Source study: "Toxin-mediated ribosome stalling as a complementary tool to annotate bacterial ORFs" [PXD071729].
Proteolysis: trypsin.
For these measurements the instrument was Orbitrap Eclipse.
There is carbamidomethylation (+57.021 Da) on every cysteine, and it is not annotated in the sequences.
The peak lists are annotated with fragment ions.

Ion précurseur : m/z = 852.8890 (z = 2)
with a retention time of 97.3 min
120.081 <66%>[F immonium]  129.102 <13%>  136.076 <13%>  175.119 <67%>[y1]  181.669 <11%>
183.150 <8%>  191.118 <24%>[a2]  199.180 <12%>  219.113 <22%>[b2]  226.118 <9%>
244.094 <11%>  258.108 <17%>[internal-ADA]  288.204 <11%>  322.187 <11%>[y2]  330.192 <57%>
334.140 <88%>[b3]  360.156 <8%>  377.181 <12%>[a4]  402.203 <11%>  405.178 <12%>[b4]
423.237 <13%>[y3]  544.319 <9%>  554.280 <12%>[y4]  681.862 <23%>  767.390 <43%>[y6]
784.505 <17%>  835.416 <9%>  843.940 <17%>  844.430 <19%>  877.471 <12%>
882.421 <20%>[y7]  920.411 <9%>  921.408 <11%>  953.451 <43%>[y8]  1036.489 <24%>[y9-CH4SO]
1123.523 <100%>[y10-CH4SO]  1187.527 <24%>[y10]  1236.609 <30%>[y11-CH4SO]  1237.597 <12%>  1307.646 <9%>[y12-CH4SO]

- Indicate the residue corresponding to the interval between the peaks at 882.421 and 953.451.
  Gap 71.030: alanine (A), residue mass 71.037.

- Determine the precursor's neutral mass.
  Neutral mass = 2 × (m/z − 1.00728) = 1703.763 Da.

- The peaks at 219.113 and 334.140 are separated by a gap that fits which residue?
  The spacing of 115.027 matches aspartate (D), whose residue mass is 115.027.

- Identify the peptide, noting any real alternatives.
  FADALSM[+15.9949]ADNVMTFR (firm)

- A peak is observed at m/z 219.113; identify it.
  The ion observed at m/z 219.113 is b2. It represents the first 2 residues (FA), charge 1+.